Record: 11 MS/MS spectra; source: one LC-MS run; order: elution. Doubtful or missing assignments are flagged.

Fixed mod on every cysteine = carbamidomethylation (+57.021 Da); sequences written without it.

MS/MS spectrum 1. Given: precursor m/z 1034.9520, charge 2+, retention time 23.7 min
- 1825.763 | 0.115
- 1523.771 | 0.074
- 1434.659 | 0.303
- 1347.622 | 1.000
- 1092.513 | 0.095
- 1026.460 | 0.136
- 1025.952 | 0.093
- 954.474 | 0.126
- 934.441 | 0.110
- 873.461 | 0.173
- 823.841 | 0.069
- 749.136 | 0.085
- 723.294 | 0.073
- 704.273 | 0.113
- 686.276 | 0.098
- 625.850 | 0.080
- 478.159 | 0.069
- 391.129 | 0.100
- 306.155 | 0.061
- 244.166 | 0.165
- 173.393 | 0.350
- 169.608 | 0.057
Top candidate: IMTCESPGTSATECGSGVPK
Confidence: strong, 90%
Interpreted peaks:
244.166  y2
391.129  int(TCE)
704.273  b6-H2O
934.441  y9
1025.952  p-H2O++
1026.460  p-NH3++
1092.513  y11
1347.622  y14
1434.659  y15
1825.763  b18

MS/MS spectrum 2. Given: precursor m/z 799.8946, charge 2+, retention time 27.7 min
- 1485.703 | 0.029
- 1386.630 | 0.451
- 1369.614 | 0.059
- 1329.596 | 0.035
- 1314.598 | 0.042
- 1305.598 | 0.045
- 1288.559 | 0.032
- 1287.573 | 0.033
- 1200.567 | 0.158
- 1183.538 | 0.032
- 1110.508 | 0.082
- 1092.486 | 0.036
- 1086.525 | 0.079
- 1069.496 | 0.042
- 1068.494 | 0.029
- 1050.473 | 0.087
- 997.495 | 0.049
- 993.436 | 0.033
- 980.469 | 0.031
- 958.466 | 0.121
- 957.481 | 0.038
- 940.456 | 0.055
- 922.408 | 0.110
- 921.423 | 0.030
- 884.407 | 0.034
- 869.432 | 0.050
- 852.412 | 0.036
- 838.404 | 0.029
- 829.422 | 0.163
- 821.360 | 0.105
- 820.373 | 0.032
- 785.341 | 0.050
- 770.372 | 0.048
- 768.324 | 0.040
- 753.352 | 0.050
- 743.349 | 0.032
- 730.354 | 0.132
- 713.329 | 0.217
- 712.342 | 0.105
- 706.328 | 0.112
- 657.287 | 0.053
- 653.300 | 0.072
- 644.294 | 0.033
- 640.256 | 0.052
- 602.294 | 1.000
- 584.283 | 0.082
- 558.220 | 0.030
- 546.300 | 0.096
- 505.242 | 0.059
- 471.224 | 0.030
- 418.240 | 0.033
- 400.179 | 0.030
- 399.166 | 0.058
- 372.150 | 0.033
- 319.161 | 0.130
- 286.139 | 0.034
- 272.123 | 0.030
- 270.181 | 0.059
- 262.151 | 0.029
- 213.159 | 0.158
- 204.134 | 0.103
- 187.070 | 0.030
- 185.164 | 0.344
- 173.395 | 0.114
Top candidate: IVGENQQ[Deamidated]VQPWDGK
Confidence: moderate, 80%
Close rivals: IVGENQ[Deamidated]QVQPWDGK (very weak, 15%)
The site of the modification is ambiguous.
Interpreted peaks, assuming the first:
185.164  a2
187.070  int(GE)
204.134  y2
213.159  b2
270.181  b3
286.139  int(VGE)
319.161  y3
372.150  int(ENQ)
399.166  int(PWD)
471.224  y8-NH3++
505.242  y4
584.283  y5-H2O
602.294  y5
712.342  y6-H2O
713.329  y6-NH3
730.354  y6
743.349  y13++
753.352  b7-NH3
770.372  b7
829.422  y7
852.412  b8-NH3
869.432  b8
940.456  y8-H2O
958.466  y8
980.469  b9-NH3
997.495  b9
1069.496  y9-NH3
1086.525  y9
1183.538  y10-NH3
1200.567  y10
1329.596  y11
1369.614  y12-NH3
1386.630  y12
1485.703  y13

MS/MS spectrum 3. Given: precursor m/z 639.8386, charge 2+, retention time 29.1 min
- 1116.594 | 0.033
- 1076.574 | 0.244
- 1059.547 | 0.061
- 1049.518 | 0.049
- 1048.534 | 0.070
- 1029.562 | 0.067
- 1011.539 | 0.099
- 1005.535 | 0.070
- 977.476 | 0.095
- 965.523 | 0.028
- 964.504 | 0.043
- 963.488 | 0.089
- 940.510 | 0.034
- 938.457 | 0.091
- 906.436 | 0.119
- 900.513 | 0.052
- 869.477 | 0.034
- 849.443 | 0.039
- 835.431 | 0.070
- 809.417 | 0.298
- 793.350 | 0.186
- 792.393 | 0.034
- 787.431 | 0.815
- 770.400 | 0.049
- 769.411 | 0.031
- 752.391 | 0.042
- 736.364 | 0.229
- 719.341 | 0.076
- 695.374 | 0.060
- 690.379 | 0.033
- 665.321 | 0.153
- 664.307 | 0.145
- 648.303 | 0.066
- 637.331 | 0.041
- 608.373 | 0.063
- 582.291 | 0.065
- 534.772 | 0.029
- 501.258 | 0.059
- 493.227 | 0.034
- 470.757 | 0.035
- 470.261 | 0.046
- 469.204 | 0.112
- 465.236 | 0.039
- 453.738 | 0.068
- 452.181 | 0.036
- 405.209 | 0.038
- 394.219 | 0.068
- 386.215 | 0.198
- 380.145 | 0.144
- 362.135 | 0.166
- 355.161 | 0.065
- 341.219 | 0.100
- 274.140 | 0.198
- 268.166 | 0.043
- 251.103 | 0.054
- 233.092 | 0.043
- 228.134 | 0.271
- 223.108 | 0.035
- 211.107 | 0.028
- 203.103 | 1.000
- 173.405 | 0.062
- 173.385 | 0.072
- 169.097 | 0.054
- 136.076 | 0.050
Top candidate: VQIPEQNPVAPS
Confidence: very strong, 99%
Interpreted peaks:
203.103  y2
211.107  b2-NH3
228.134  b2
268.166  int(PVA)
274.140  y3
341.219  b3
355.161  int(PEQ)
469.204  int(PEQN)
470.261  y5
665.321  int(PEQNPV)
695.374  b6
792.393  b7-NH3
809.417  b7
938.457  y9
1005.535  b9
1059.547  b10-NH3
1076.574  b10

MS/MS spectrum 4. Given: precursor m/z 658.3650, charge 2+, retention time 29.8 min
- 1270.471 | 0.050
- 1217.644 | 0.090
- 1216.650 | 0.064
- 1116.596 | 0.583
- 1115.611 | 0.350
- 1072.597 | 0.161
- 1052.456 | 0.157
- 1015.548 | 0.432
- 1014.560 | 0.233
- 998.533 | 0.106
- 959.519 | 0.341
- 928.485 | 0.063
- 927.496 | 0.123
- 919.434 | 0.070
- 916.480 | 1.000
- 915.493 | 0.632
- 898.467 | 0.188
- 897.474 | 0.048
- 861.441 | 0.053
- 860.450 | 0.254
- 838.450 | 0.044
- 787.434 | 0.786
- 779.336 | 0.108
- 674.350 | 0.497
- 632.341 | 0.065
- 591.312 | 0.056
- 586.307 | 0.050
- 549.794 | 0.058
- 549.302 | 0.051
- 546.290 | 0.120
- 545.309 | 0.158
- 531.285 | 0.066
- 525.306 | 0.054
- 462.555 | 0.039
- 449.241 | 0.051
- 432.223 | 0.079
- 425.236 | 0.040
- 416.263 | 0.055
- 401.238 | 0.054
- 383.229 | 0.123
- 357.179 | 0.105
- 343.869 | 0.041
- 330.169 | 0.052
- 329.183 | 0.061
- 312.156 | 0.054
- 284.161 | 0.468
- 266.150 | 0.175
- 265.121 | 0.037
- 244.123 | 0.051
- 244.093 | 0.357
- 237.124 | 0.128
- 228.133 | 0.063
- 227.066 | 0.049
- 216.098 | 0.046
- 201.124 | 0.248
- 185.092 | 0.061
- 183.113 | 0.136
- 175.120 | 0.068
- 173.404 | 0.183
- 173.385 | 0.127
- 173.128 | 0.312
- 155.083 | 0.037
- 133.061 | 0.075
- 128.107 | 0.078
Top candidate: VTTVQLQ[Deamidated]ELQR
Confidence: strong, 95%
Interpreted peaks:
173.128  a2
175.120  y1
183.113  b2-H2O
201.124  b2
228.133  int(VQ)
284.161  b3-H2O
329.183  int(TVQ)
383.229  b4-H2O
401.238  b4
416.263  y3
449.241  y7-H2O++
545.309  y4
549.302  y9-H2O++
549.794  y9-NH3++
674.350  y5
787.434  y6
897.474  y7-H2O
898.467  y7-NH3
915.493  y7
1014.560  y8
1115.611  y9
1216.650  y10
1217.644  y10 iso1

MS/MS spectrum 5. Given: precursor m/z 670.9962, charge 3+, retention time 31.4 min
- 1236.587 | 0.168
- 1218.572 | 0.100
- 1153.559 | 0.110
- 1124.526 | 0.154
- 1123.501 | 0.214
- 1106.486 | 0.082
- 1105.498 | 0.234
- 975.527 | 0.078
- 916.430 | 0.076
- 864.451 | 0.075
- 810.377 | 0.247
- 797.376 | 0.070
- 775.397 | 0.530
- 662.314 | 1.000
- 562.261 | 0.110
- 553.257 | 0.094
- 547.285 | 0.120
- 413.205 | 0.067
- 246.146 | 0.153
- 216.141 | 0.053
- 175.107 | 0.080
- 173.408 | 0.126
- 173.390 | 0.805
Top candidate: SSQVGHVDPQ[Deamidated]SLIN[Deamidated]GDSLR
Confidence: strong, 85%
Interpreted peaks:
547.285  y5
553.257  b11-H2O++
562.261  b11++
662.314  y6
775.397  y7
810.377  b8
975.527  y9
1105.498  b11-H2O
1106.486  b11-NH3
1123.501  b11
1218.572  b12-H2O
1236.587  b12

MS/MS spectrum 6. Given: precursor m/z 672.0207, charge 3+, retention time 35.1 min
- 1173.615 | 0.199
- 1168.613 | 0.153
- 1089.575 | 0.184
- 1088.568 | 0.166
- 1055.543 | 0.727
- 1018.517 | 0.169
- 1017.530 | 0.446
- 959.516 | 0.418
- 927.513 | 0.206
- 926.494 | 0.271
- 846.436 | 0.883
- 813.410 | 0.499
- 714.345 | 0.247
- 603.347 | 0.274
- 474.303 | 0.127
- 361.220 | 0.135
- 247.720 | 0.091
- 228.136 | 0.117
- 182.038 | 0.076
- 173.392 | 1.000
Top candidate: VDRVEDVLELNQ[Deamidated]EISVR
Confidence: moderate, 65%
Close rivals: VDRVEDVLELN[Deamidated]QEISVR (very weak, 30%)
The site of the modification is ambiguous.
Interpreted peaks, assuming the first:
228.136  int(LN)
361.220  y3
474.303  y4
603.347  y5
714.345  b6
813.410  b7
846.436  y7
926.494  b8
959.516  y8
1055.543  b9
1088.568  y9
1089.575  y9 iso1
1168.613  b10

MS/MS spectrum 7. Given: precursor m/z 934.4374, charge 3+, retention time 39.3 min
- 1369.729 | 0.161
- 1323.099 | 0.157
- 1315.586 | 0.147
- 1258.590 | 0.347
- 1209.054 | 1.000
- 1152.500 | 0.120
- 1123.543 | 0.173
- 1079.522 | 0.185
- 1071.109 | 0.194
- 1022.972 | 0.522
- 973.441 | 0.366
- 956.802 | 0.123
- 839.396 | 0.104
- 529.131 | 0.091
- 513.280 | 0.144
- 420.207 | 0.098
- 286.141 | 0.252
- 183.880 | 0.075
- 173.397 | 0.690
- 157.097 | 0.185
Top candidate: GVEVGDSLVEEQMIDQCQ[Deamidated]HLLDTGK
Confidence: weak, 40%
Close rivals: GVEVGDSLVEEQMIDQ[Deamidated]CQHLLDTGK (weak, 40%); GVEVGDSLVEEQ[Deamidated]MIDQCQHLLDTGK (very weak, 5%)
The site of the modification is ambiguous.
Interpreted peaks, assuming the first:
157.097  b2
286.141  b3
420.207  y4
839.396  y22+++
973.441  y16++
1022.972  y17++
1079.522  y18++
1209.054  y21++
1258.590  y22++
1315.586  y11
1323.099  y23++

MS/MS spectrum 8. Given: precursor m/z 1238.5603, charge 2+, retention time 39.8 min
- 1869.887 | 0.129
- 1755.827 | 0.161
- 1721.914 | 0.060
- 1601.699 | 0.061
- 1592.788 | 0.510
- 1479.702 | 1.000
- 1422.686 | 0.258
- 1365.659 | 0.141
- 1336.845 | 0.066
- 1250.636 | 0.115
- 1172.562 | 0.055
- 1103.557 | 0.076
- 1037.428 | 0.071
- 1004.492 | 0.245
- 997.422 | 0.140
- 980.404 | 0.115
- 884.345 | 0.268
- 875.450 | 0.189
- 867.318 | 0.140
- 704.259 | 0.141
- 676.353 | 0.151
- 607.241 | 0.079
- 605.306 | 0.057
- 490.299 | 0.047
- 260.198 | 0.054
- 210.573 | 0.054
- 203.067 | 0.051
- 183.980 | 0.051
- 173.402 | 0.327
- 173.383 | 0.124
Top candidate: SDQ[Deamidated]FQNYIGGDFVEAQADETLK
Confidence: moderate, 70%
Close rivals: SDQFQ[Deamidated]NYIGGDFVEAQADETLK (very weak, 25%)
The site of the modification is ambiguous.
Interpreted peaks, assuming the first:
203.067  b2
260.198  y2
607.241  b5
676.353  y6
704.259  b6-NH3
867.318  b7-NH3
875.450  y8
884.345  b7
980.404  b8-NH3
997.422  b8
1004.492  y9
1037.428  b9-NH3
1103.557  y10
1250.636  y11
1365.659  y12
1422.686  y13
1479.702  y14
1592.788  y15
1601.699  b14
1755.827  y16
1869.887  y17

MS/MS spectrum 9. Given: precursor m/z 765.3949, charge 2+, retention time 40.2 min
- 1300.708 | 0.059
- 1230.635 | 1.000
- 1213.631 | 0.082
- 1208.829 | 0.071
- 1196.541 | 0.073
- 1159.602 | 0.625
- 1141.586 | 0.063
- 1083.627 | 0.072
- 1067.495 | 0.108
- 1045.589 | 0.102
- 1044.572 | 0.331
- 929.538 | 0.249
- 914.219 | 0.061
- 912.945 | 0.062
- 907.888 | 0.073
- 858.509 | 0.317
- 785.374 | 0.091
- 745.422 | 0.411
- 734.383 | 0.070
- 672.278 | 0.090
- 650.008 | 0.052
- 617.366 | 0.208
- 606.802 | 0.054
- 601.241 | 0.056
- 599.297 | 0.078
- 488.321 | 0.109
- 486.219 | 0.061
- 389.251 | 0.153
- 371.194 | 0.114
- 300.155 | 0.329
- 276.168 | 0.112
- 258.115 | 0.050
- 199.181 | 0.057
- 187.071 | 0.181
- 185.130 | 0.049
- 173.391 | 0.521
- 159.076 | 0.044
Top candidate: DAIADN[Deamidated]ALQQ[Deamidated]VLTR
Confidence: strong, 95%
Interpreted peaks:
159.076  a2
185.130  int(AI)
187.071  b2
276.168  y2
300.155  b3
371.194  b4
389.251  y3
486.219  b5
488.321  y4
601.241  b6
617.366  y5
672.278  b7
745.422  y6
785.374  b8
858.509  y7
929.538  y8
1044.572  y9
1141.586  y10-H2O
1159.602  y10
1230.635  y11

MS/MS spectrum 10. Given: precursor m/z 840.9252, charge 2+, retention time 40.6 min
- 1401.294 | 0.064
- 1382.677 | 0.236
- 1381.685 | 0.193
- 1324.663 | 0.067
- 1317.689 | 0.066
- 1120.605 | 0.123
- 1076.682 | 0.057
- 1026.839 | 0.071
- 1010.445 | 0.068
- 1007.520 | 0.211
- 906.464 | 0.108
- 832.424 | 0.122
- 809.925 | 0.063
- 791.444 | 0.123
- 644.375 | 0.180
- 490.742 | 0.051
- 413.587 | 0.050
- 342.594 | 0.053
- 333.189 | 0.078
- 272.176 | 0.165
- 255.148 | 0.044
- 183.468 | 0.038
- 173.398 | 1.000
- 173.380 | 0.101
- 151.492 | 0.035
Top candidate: WLGGM[Oxidation]LTN[Deamidated]FPTIASR
Confidence: very strong, 99%
Interpreted peaks:
272.176  a2
333.189  y3
644.375  y6
791.444  y7
906.464  y8
1007.520  y9
1120.605  y10
1317.689  y13-CH4SO
1324.663  y12
1381.685  y13
1382.677  y13 iso1

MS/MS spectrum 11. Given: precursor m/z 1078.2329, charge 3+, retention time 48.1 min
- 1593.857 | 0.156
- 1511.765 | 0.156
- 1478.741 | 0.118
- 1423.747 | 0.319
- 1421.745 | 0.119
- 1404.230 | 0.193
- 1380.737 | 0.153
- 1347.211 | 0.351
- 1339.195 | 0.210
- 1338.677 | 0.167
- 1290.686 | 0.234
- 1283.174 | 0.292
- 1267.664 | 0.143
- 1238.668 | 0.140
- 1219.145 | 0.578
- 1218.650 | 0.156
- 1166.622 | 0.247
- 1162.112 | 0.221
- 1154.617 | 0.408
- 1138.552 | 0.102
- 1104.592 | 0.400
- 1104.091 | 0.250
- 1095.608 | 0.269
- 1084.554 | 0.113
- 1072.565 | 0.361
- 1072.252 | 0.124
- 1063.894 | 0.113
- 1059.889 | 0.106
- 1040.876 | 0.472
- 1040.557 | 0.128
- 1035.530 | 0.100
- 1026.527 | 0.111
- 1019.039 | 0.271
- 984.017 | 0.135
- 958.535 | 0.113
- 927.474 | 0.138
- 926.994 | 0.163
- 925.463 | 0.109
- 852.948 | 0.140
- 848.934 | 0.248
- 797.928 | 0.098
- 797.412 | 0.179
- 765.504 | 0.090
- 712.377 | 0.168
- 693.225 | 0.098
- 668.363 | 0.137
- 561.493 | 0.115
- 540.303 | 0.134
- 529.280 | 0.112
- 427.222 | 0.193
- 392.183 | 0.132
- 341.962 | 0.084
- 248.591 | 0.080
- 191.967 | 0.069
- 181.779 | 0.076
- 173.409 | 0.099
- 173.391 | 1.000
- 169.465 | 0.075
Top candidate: LPSELQQ[Deamidated]QTGLAIMQGIWAAHQQILATER
Confidence: moderate, 75%
Close rivals: LPSELQQQ[Deamidated]TGLAIMQGIWAAHQQILATER (very weak, 20%)
The site of the modification is ambiguous.
Interpreted peaks, assuming the first:
427.222  b4
540.303  b5
668.363  b6
712.377  y12++
797.412  b7
852.948  y15-NH3++
925.463  b8
926.994  y16++
958.535  y8
1019.039  y18++
1026.527  b9
1072.565  p-NH3+++
1095.608  y9
1104.091  y20++
1104.592  y20++ iso1
1154.617  y21++
1166.622  y10
1218.650  y22++
1267.664  b12
1283.174  y23++
1338.677  y24-NH3++
1347.211  y24++
1380.737  b13
1423.747  y12
1511.765  b14
1593.857  y14

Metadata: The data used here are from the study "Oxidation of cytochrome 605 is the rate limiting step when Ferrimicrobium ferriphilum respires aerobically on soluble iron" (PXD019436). Sample organism: Ferrimicrobium acidiphilum DSM 19497. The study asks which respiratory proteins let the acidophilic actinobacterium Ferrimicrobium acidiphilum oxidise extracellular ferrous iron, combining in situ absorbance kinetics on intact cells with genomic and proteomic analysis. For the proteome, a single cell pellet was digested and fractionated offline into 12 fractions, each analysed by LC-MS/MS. The protein sample was treated with trypsin for digestion. Instrument: Orbitrap Fusion (fragmentation by HCD).